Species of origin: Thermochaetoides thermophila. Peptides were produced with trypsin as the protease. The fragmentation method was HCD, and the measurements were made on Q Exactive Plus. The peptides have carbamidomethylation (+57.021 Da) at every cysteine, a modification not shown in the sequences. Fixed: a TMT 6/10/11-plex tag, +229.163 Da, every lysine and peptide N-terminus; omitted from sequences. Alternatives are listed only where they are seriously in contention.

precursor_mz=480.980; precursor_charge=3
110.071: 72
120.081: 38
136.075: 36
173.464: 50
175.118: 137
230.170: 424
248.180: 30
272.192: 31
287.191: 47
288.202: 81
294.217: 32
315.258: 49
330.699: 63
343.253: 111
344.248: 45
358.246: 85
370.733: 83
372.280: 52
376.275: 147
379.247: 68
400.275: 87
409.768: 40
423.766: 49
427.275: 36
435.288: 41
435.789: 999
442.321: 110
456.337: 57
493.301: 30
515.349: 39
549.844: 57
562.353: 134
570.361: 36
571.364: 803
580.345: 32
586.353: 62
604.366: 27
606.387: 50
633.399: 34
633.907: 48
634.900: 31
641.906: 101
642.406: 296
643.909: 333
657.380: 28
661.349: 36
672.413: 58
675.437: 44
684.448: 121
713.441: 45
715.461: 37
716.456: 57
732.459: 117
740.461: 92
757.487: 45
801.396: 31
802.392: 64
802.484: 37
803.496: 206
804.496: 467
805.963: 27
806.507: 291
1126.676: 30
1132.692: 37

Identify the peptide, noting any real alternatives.
LIDLPQKR (confidence 99%)

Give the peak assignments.
175.118 y1, 757.487 y4, 379.247 y4++, 435.789 y5++, 493.301 y6++, 549.844 y7++, 343.253 b1, 456.337 b2, 571.364 b3, 684.448 b4, 633.907 b7++, 515.349 y2-NH3, 740.461 y4-NH3, 370.733 y4-NH3++, 427.275 y5-NH3++, 315.258 a1, 230.170 cleaved tag

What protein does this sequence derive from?
Acyltransferase MbtK/IucB-like conserved domain-containing protein (CTHT_0047630, G0SAS9, Chaetomium thermophilum), residues 412 to 419.